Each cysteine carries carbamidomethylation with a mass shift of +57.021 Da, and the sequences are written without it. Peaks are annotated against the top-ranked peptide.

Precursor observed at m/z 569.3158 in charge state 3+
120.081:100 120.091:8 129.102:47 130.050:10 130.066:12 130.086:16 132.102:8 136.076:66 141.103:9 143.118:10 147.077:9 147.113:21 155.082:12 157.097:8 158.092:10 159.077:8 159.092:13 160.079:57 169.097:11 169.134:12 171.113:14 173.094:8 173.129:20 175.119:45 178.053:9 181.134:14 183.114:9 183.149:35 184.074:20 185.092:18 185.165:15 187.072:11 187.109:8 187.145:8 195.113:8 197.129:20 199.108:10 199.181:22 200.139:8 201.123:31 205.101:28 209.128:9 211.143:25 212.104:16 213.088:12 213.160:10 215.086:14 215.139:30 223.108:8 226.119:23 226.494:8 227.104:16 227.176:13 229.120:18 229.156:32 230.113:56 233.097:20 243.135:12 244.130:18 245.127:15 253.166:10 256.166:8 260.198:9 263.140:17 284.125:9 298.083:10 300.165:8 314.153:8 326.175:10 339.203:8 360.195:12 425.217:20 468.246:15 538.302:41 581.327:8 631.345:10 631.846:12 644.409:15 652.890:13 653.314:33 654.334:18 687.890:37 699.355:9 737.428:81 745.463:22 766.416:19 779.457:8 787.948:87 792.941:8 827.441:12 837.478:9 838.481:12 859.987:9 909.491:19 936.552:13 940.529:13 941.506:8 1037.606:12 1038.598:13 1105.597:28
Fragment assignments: y1 = 175.119, y3 = 425.217, y4 = 538.302, y5 = 653.314, y6 = 766.416, y9 = 1105.597, y10^2 = 631.345, y11^2 = 687.890, y12^2 = 737.428, y13^2 = 787.948, b2 = 233.097, b7 = 827.441, b8 = 940.529, y1-NH3 = 158.092, y2-NH3 = 245.127, b2-H2O = 215.086, b3-H2O = 314.153, a2 = 205.101, imm(Y) = 136.076, y10^2 iso1 = 631.846
ID: MTVLRPELIDIYSR
Assignment confidence: firm, 99%
Next best: none close
Modified residues: none; Chemical formula: C76H128N20O22S; Calculated mass: 1704.9233 Da; Bonds covered: 11 of 13; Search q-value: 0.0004; Source protein: Clustered mitochondria protein homolog (CLU1, A0ABP0AQP9); Order not shown by the fragments: P6-E7, Y12-S13

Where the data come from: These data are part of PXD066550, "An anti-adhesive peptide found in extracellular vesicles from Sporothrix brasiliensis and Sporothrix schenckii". Sample source (organism): Sporothrix sp. Extracellular vesicles were isolated from two sporotrichosis agents, Sporothrix brasiliensis and Sporothrix schenckii, grown on solid medium, and their protein cargo was characterised by label-free proteomics to find shared and species-specific components. Three biological replicates per species were run, mostly in technical duplicate. Digestion was done with trypsin. Instrument: Orbitrap Exploris 480 (fragmentation by HCD).